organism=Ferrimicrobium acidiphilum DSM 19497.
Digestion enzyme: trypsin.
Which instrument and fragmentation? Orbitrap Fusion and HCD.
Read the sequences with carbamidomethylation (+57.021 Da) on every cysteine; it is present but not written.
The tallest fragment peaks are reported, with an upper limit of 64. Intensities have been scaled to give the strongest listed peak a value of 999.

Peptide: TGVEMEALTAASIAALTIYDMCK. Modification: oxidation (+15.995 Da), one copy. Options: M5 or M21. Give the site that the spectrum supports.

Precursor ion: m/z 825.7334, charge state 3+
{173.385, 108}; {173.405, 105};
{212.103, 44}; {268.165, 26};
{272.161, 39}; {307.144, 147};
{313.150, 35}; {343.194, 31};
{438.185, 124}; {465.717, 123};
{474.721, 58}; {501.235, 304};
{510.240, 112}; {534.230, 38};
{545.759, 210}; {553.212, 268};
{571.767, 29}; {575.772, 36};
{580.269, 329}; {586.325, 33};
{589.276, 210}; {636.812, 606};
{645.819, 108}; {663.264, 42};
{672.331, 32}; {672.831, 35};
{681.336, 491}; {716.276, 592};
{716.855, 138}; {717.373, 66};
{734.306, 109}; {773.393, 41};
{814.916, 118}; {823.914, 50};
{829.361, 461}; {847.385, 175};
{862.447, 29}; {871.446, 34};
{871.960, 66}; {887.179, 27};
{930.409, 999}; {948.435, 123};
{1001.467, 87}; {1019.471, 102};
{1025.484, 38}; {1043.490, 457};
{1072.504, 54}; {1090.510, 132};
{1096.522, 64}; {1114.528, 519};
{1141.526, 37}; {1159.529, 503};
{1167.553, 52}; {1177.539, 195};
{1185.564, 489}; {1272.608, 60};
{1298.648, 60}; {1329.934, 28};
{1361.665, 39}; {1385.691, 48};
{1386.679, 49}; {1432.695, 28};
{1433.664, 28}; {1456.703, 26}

The observation of y5+ at 716.276, y7+ at 930.409 and y9+ at 1114.528 is consistent with M5 and inconsistent with M21. M5 bears the modification, and the peptide is TGVEM(+15.99)EALTAASIAALTIYDMCK.

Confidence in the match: 0.99
Fragment ions: int. ASI 272.161, y2+ 307.144, y3+ 438.185, b5+ 534.230, y4+ 553.212, b6+ 663.264, y5+ 716.276, b7+ 734.306, y15++ 814.916, y6+ 829.361, b8+ 847.385, y16-H2O++ 862.447, y16++ 871.446, y7+ 930.409, b9+ 948.435, b10-H2O+ 1001.467, b10+ 1019.471, y8-H2O+ 1025.484, y8+ 1043.490, b11-H2O+ 1072.504, b11+ 1090.510, y9-H2O+ 1096.522, y9+ 1114.528, b12-H2O+ 1159.529, y10-H2O+ 1167.553, b12+ 1177.539, y10+ 1185.564, b13-H2O+ 1272.608, y11+ 1298.648, b14+ 1361.665, y12+ 1385.691, b15+ 1432.695, y13+ 1456.703